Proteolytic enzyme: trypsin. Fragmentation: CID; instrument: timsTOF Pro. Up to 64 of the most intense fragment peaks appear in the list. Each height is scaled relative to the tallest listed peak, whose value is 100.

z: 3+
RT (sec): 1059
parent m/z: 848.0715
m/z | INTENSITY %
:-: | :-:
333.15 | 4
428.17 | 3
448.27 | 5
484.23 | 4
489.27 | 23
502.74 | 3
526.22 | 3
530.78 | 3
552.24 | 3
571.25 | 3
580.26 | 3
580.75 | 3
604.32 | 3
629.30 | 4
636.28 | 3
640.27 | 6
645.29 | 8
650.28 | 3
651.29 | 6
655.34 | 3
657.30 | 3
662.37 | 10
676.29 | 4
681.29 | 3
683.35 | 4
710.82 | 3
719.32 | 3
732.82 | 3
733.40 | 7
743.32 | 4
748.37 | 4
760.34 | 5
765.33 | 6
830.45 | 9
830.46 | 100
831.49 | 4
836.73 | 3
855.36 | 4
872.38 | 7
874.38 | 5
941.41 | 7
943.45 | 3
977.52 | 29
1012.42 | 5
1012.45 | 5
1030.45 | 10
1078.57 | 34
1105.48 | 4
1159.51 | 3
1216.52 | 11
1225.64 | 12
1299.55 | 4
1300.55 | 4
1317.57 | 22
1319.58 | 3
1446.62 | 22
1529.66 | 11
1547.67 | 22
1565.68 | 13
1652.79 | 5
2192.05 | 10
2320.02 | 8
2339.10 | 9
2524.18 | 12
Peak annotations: 448.27 -> y4+ | 662.37 -> y6+ +DV | 733.40 -> y7+ +A | 830.46 -> y8+ +P | 977.52 -> y9+ +F | 489.27 -> y9++ | 1078.57 -> y10+ +T | 1225.64 -> y11+ +F | 943.45 -> y18++ | 333.15 -> b3+ +NAF | 657.30 -> b7+ | 872.38 -> b9+ +SQ | 1030.45 -> b11+ +SA | 1159.51 -> b12+ +E | 1216.52 -> b13+ +G | 1317.57 -> b14+ +T | 1565.68 -> b16+ +FT | 530.78 -> y10-H2O++ | 604.32 -> y11-H2O++ | 655.34 -> y12-NH3++ | 683.35 -> y13-H2O++ | 748.37 -> y14-NH3++ | 1652.79 -> y16-H2O+ | 2192.05 -> y22-H2O+ | 2339.10 -> y23-H2O+ | 640.27 -> b7-NH3+ | 855.36 -> b9-NH3+ | 941.41 -> b10-H2O+ | 1012.45 -> b11-H2O+ | 1299.55 -> b14-H2O+ | 1300.55 -> b14-NH3+ | 1446.62 -> b15-H2O+ | 1547.67 -> b16-H2O+ | 629.30 -> a7+
Plausible peptides:
1) NAFGD[-18.0106]GLSQSAEGTFTFPADVTTVK	probable, 85%
Elemental formula: C113H168N28O39
Mass error: -3.8 ppm
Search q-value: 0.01
Neutral mass: 2541.193 Da
Order not fixed by the main ion series: N1-F3, G4-L7, S8-Q9, S10-A11, D20-V21, T22-K25